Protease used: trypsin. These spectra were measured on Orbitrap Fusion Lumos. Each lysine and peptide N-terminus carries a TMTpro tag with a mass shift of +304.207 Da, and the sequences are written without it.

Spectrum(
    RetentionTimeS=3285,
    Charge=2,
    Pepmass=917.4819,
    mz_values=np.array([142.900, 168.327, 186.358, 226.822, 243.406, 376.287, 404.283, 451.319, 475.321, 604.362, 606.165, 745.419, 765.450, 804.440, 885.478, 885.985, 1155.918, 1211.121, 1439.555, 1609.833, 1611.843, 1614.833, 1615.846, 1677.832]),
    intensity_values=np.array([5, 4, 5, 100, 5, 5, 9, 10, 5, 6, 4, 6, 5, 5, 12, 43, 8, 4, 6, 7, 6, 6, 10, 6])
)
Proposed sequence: VAEAEMATM(+15.99)EK (weak); else VAEAEM(+15.99)ATMEK (weak)
Peak annotations for the leading candidate: a1+ at 376.287 | b1+ at 404.283 | y1+ at 451.319 | b2+ at 475.321 | b3+ at 604.362 | b5+ at 804.440 | parent-CH4SO++ at 885.478